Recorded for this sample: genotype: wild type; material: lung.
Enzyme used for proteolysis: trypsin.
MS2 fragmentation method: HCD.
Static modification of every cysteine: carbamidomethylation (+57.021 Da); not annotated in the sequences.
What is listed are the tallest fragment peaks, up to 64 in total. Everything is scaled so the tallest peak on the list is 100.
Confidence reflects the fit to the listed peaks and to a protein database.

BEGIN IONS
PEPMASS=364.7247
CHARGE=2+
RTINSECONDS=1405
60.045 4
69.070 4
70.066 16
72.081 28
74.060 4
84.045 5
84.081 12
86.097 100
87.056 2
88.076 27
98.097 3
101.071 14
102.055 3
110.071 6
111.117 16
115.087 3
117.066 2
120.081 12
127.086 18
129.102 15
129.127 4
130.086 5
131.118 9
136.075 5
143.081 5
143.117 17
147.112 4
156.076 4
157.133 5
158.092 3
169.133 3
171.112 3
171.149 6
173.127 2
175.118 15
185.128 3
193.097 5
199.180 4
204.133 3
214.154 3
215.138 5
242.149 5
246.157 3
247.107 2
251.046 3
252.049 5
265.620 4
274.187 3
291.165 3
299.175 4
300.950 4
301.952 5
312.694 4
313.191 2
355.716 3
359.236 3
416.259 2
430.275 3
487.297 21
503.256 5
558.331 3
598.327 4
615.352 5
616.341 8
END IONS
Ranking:
#1 IGQAIAR (90%)
Modified residues: none
Elemental formula: C31H57N11O9
Mass error: +1.1 ppm
Neutral mass: 727.435 Da
Annotation: 84.045 immonium Q-NH3, 86.097 immonium L/I, 101.071 immonium Q, 143.117 a2, 158.092 y1-NH3, 171.112 b2, 175.118 y1, 246.157 y2, 299.175 b3, 355.716 precursor-H2O²⁺, 359.236 y3, 430.275 y4, 558.331 y5, 598.327 y6-NH3, 615.352 y6